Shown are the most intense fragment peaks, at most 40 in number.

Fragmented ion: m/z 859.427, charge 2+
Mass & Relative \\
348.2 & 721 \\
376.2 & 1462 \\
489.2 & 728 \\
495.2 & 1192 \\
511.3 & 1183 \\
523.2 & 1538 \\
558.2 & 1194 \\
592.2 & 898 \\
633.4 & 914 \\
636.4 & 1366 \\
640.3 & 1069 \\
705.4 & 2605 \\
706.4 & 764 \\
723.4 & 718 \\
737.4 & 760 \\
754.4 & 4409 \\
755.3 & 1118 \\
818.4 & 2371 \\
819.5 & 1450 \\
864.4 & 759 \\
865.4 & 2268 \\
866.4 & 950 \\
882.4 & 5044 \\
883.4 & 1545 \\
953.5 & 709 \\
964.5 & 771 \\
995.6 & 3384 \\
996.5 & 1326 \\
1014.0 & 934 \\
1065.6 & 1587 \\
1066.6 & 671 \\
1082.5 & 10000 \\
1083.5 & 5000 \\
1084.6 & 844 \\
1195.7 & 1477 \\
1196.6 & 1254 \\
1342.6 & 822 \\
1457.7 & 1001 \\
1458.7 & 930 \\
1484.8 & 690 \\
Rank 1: IFDFLSIQNEYNSK (0.99)
Modifications: none; Chemical formula: C79H116N18O25; Theoretical neutral mass: 1716.8359 Da; Matched intensity: 90%; Bond coverage: 10 of 13; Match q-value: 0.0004; Order not fixed by the main ion series: I1-F2, Y11-N12, S13-K14
Peak annotations: 376.2 [b3], 489.2 [y8-H2O 2+], 495.2 [a4], 511.3 [y4], 523.2 [b4], 636.4 [b5], 640.3 [y5], 705.4 [b6-H2O], 723.4 [b6], 737.4 [y6-NH3], 754.4 [y6], 755.3 [y6 M+1], 818.4 [b7-H2O], 819.5 [b7-H2O M+1], 864.4 [y7-H2O], 865.4 [y7-NH3], 866.4 [y7-NH3 M+1], 882.4 [y7], 883.4 [y7 M+1], 964.5 [b8], 995.6 [y8], 996.5 [y8 M+1], 1065.6 [y9-NH3], 1066.6 [y9-NH3 M+1], 1082.5 [y9], 1083.5 [y9 M+1], 1195.7 [y10], 1196.6 [y10 M+1], 1342.6 [y11], 1457.7 [y12], 1458.7 [y12 M+1], 1484.8 [b12]

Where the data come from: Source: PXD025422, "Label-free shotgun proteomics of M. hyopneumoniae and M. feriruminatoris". Species listed for the study: Mesomycoplasma hyopneumoniae 232 and Mycoplasma feriruminatoris. Recorded for this sample: strain: 232; material: cells; medium: Hayflick medium without glucose with 0.5% sodium pyruvate; time: 48 h growth. The proteins were cleaved with trypsin. Instrument and fragmentation method: LTQ Orbitrap Velos, CID. Fragment tolerance: 0.5 m/z.